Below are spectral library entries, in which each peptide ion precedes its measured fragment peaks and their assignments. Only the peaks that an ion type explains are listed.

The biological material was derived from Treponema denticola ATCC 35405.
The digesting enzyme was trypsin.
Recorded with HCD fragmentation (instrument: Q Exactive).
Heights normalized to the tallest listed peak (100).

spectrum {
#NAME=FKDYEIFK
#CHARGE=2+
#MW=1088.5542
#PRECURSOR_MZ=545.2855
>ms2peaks
m/z: 120.08 i: 52.3 ion: imm. F,
m/z: 129.10 i: 100.0 ion: y1-18,
m/z: 130.09 i: 16.4 ion: y1-17,
m/z: 136.08 i: 10.0 ion: imm. Y,
m/z: 147.11 i: 23.1 ion: y1,
m/z: 215.14 i: 2.4 ion: int EI-28,
m/z: 233.17 i: 2.6 ion: int IF-28,
m/z: 243.14 i: 2.6 ion: int EI,
m/z: 244.13 i: 3.7 ion: int KD,
m/z: 251.10 i: 17.2 ion: int DY-28,
m/z: 259.14 i: 2.8 ion: b2-17,
m/z: 261.16 i: 1.6 ion: int IF,
m/z: 265.12 i: 1.5 ion: int YE-28,
m/z: 276.17 i: 6.2 ion: b2,
m/z: 279.10 i: 17.5 ion: int DY,
m/z: 293.11 i: 5.6 ion: int YE,
m/z: 294.18 i: 21.8 ion: y2,
m/z: 373.19 i: 1.8 ion: b3-18,
m/z: 391.20 i: 3.7 ion: b3,
m/z: 406.20 i: 1.8 ion: int YEI,
m/z: 407.27 i: 6.1 ion: y3,
m/z: 408.14 i: 27.2 ion: int DYE,
m/z: 463.24 i: 2.2 ion: y7-17^2+,
m/z: 521.23 i: 2.5 ion: int DYEI,
m/z: 536.24 i: 1.8 ion: int KDYE,
m/z: 536.31 i: 2.1 ion: y4,
m/z: 683.31 i: 2.4 ion: b5,
m/z: 699.37 i: 4.8 ion: y5,
m/z: 796.39 i: 1.9 ion: b6,
m/z: 814.40 i: 11.0 ion: y6
}
Confidence: confident

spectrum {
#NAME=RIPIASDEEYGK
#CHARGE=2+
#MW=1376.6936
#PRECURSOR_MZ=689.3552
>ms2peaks
m/z: 129.10 i: 100.0 ion: y1-18,
m/z: 130.09 i: 44.1 ion: y1-17,
m/z: 136.08 i: 66.9 ion: imm. Y,
m/z: 147.11 i: 67.1 ion: y1,
m/z: 186.12 i: 19.4 ion: y2-18,
m/z: 187.11 i: 11.5 ion: y2-17,
m/z: 204.13 i: 63.8 ion: y2,
m/z: 242.20 i: 8.5 ion: a2,
m/z: 270.19 i: 11.8 ion: b2,
m/z: 367.20 i: 32.6 ion: y3,
m/z: 480.33 i: 8.8 ion: b4,
m/z: 551.37 i: 9.5 ion: b5,
m/z: 753.43 i: 46.2 ion: b7,
m/z: 854.47 i: 8.7 ion: a8,
m/z: 882.47 i: 26.4 ion: b8,
m/z: 983.52 i: 33.4 ion: a9,
m/z: 1011.51 i: 54.8 ion: b9,
m/z: 1146.58 i: 24.0 ion: a10,
m/z: 1174.57 i: 10.2 ion: b10,
m/z: 1231.60 i: 8.3 ion: b11
}
Confidence: confident